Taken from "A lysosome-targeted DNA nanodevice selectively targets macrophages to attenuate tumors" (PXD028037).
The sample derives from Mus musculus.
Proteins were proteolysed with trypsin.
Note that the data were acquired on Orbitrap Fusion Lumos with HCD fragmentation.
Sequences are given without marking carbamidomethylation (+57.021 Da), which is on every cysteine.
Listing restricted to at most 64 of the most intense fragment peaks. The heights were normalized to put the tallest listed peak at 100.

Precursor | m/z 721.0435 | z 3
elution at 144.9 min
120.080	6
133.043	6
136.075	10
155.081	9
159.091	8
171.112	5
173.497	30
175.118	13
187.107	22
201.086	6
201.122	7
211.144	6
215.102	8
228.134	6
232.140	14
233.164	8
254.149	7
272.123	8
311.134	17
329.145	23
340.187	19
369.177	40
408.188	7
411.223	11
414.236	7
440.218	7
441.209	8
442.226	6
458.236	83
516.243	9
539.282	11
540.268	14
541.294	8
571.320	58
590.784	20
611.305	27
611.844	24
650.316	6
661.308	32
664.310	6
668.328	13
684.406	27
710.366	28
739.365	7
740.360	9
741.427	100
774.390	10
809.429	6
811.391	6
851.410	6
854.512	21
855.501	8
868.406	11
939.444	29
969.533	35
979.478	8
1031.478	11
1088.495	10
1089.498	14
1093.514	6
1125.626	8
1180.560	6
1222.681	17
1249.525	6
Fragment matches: 155.08 [PG internal]; 171.11 [LG internal]; 175.12 [y1]; 201.09 [b2]; 211.14 [PL internal]; 232.14 [y2]; 254.15 [PGV internal]; 311.13 [b3-H2O]; 329.15 [b3]; 340.19 [PLE internal]; 369.18 [AEAP internal]; 408.19 [b4-H2O]; 411.22 [PLEA internal]; 441.21 [y4-NH3]; 458.24 [y4]; 539.28 [b5]; 540.27 [PLEAE internal]; 571.32 [y5]; 611.31 [PLEAEA internal]; 611.84 [y12^2]; 650.32 [b6-H2O]; 668.33 [b6]; 684.41 [y6]; 739.37 [b7]; 741.43 [y7]; 854.51 [y8]; 868.41 [b8]; 939.44 [b9]; 969.53 [y9]; 1093.51 [b11]; 1125.63 [y11]; 1222.68 [y12]
Candidates, best first:
1. EAQPLEAEAPGVDLGILPEGR 0.99
Modified residues: none; Error: +1.1 ppm; Cleavages seen: 17 of 20; From protein: Protein Niban 1 (Niban1, Q3UW53); Taxon: Mus musculus; Neutral mass: 2160.109 Da
Another precursor seems to contribute: DVGGIVLANACGPCIGQWDR [z=3] - 215.10 [b2]; 272.12 [b3]; 661.31 [y5]; 774.39 [y6]; 1031.48 [y8]; 1088.50 [y9]